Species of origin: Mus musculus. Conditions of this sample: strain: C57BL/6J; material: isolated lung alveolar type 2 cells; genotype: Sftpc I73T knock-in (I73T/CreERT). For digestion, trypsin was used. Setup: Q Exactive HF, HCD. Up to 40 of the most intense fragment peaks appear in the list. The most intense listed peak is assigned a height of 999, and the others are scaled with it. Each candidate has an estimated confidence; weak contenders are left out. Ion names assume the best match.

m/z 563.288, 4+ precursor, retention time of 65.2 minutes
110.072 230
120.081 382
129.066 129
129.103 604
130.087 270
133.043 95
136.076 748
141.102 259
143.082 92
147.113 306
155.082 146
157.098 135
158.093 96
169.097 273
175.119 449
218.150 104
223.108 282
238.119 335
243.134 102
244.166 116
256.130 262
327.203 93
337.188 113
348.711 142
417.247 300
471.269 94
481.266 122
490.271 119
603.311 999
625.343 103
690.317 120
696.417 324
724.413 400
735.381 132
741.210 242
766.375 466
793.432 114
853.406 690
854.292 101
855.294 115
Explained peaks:
129.103  int(GV-CO)
136.076  immonium Y
141.102  int(PA-CO)
155.082  int(PG)
157.098  int(GV)
158.093  y1-NH3
169.097  int(PA)
175.119  y1
238.119  int(PAS-H2O)
243.134  int(EL)
256.130  int(PAS)
417.247  y3
471.269  b4
481.266  b10-H2O(2+)
490.271  b10(2+)
603.311  y5
625.343  b6
696.417  a7
724.413  b7
766.375  y6
853.406  y7
Ranking:
  GRKEPGVPASVSTMSYGELER, probability 0.90
Formula: C95H156N28O33S; Matched intensity: 69%; Backbone bonds with an ion: 9 of 20; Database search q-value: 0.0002; Source protein: Myosin-14 (Myh14, Q6URW6); Protein's organism: Mus musculus; Observed mass: 2249.123 Da; Stretches of unproven order: G1-E4, P5-G6, P8-S10, V11-M14, G17-E18, L19-E20